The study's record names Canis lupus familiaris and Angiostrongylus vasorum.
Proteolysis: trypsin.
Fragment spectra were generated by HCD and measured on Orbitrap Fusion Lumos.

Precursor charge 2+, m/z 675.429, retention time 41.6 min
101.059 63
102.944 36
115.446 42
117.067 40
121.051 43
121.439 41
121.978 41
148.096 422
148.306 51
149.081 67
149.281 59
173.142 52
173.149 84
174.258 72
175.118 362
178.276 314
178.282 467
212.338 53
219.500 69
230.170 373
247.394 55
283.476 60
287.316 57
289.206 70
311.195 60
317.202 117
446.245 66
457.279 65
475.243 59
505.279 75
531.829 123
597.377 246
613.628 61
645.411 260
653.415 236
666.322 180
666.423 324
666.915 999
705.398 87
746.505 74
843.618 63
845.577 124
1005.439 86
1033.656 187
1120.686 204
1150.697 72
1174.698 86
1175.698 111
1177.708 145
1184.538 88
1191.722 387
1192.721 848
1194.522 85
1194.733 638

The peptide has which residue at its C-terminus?
Arginine, R.

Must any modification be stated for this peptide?
Yes - a TMT 6/10/11-plex tag on the N-terminus and a TMT 6/10/11-plex tag on K6.

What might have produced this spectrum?
(tmt)-SSTVTK(tmt)LR
Assignment confidence: very high, 99%
Lower-ranked matches: none

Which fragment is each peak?
175.118: y1 | 746.505: y4 | 845.577: y5 | 1033.656: y7 | 317.202: b1 | 505.279: b3 | 705.398: b5 | 531.829: b6++ | 289.206: a1 | 666.423: precursor-H2O++ | 666.915: precursor-NH3++ | 230.170: whole tag